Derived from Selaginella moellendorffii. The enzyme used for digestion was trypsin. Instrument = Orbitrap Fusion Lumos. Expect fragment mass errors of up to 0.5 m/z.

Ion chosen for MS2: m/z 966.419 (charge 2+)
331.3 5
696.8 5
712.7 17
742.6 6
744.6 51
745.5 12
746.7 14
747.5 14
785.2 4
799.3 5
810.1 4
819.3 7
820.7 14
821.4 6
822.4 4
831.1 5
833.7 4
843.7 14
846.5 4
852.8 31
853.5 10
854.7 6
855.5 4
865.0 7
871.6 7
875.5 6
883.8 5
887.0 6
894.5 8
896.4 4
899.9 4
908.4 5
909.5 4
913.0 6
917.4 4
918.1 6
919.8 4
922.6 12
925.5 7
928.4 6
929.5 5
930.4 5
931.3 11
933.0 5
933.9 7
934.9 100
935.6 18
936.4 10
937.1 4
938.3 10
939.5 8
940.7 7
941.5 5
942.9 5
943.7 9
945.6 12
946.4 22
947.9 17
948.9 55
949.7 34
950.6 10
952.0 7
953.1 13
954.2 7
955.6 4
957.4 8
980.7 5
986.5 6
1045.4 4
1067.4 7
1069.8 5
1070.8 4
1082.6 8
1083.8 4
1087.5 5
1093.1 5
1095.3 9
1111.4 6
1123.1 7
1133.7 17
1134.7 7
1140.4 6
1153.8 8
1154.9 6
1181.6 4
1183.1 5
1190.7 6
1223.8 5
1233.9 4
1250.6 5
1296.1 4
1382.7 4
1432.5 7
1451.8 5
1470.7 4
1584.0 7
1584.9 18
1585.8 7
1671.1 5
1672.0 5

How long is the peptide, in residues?
Residue count: 15.

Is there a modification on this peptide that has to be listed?
Yes, it has oxidation on M12.

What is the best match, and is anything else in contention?
LDTDPEKFDEYM(+15.99)EQR
Certainty: 99%

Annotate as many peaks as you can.
1133.7 y8; 744.6 y11^2; 852.8 y13^2; 799.3 b7; 946.4 b8; 1470.7 y11-17; 928.4 b8-18; 957.4 prec-18^2; 1134.7 y8+i

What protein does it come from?
Uncharacterized protein (SELMODRAFT_437723, D8QP52), residues 175 to 189; number of other genes with the same peptide: 1.

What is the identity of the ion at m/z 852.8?
For m/z 852.8, the assignment is y13^2: the last 13 residues (TDPEKFDEYMEQR), charge 2+.

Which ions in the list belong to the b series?
b7 and b8.